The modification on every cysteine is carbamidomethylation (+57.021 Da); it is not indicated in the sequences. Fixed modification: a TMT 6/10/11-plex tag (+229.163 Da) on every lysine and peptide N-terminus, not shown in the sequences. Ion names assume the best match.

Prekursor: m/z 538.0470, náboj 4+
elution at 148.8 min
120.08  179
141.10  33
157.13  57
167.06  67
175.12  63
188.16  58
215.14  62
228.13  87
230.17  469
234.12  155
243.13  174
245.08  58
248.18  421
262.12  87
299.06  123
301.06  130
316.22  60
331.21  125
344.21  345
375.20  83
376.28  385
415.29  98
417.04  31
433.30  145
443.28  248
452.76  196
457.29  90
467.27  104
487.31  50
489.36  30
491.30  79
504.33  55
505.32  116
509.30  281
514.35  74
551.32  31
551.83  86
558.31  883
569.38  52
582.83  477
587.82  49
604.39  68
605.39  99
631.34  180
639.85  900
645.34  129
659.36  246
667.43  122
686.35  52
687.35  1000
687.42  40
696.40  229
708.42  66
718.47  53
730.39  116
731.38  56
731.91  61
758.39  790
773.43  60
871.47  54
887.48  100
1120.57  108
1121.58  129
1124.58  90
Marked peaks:
* 376.28 = y1
* 505.32 = y2
* 331.21 = y3^2
* 452.76 = y5^2
* 509.30 = y6^2
* 582.83 = y7^2
* 639.85 = y8^2
* 696.40 = y9^2
* 731.91 = y10^2
* 344.21 = b1
* 443.28 = b2
* 558.31 = b3
* 687.35 = b4
* 758.39 = b5
* 871.47 = b6
* 487.31 = y2-H2O
* 773.43 = y4-NH3
* 887.48 = y5-NH3
* 631.34 = y8-NH3^2
* 316.22 = a1
* 415.29 = a2
* 659.36 = a4
* 730.39 = a5
* 228.13 = internal-IN
* 234.12 = internal-NF-CO
* 245.08 = internal-DE
* 262.12 = internal-NF
* 375.20 = internal-INF
* 120.08 = immonium F
* 230.17 = intact tag
Putative IDs: {"NVDEAINFINEREK": "secure, 99%"}
Molecular formula: C88[13C]8H155N23[15N]2O30 | Calculated mass: 2148.1581 Da | From protein: Aldehyde dehydrogenase family 3 member A2 (ALDH3A2, P51648) | Residues whose order the peaks leave open: N10-E11

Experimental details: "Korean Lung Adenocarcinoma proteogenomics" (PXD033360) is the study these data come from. Sample: Homo sapiens. Enzyme: trypsin. Instrument and fragmentation method: Q Exactive, HCD.